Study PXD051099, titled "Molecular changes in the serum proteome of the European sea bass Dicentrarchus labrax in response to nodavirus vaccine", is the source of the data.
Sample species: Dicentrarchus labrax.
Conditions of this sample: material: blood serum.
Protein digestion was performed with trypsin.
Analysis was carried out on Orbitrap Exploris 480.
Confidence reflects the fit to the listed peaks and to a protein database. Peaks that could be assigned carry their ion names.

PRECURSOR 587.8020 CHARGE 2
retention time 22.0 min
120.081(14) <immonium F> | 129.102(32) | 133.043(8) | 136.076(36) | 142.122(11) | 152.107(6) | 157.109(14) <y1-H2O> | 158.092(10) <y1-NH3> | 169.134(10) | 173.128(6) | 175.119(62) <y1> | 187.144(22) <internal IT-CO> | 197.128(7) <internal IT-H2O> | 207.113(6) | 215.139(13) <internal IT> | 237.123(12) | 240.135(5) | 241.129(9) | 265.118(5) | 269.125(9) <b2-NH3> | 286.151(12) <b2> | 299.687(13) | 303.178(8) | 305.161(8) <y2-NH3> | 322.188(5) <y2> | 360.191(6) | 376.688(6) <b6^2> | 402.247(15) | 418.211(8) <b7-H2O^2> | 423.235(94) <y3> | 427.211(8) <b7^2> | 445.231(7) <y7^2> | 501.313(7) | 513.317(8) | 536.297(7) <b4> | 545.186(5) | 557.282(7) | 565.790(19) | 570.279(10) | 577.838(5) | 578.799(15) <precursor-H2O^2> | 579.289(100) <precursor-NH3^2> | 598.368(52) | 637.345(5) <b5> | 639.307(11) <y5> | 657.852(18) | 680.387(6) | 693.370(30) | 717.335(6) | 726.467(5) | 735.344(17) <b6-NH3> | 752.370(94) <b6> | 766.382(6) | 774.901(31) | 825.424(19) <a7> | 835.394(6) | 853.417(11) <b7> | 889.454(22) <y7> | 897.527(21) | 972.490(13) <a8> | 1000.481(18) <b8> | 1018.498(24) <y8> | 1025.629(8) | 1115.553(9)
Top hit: REHITDTFR (confidence 99%)
Mass error: +0.3 ppm
Explained intensity: 59%
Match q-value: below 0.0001
Neutral mass: 1173.589 Da